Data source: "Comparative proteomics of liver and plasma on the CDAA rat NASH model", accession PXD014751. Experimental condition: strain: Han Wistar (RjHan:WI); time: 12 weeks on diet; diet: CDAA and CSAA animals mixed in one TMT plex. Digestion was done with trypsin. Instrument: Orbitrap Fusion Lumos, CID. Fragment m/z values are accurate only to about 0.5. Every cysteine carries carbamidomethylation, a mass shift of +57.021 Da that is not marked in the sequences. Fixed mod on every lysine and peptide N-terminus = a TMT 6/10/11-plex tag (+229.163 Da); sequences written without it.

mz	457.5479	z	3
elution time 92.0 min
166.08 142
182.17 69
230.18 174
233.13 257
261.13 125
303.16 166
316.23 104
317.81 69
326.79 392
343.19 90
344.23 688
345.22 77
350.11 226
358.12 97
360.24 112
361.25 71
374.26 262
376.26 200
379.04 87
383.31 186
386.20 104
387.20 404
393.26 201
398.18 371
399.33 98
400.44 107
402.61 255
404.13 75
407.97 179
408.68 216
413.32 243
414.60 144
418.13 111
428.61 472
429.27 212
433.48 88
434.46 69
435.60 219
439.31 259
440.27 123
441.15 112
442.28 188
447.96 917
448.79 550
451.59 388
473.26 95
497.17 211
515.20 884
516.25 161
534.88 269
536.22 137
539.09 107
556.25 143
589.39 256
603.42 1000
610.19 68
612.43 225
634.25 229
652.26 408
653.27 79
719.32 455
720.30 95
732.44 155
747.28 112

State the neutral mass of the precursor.
Multiplying (m/z − 1.00728) by 3 gives a neutral mass of 1369.622 Da.

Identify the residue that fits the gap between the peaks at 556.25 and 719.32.
The interval measures 163.07 and matches tyrosine (Y), residue mass 163.06.

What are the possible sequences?
NDPYHPDHF - near certain

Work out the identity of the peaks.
{"166.08": "y1", "303.16": "y2", "316.23": "a1", "317.81": "y5-H2O²⁺", "326.79": "y5²⁺", "344.23": "b1", "360.24": "b4²⁺", "418.13": "y3", "428.61": "b5²⁺", "451.59": "prec-H2O³⁺", "515.20": "y4", "516.25": "y4 iso1", "534.88": "b7²⁺", "556.25": "b3", "603.42": "b8²⁺", "652.26": "y5", "653.27": "y5 iso1", "719.32": "b4", "720.30": "b4 iso1"}

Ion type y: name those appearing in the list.
y1, y2, y3, y4 and y5.

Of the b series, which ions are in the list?
b1, b3, b4, b5, b7 and b8.

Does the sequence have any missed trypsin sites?
Missed cleavages: none.

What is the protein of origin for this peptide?
LIM and senescent cell antigen-like-containing domain protein (RGD1560732_predicted, A6K3T2), residues 232 to 240; the same sequence is also encoded elsewhere (other genes: 2).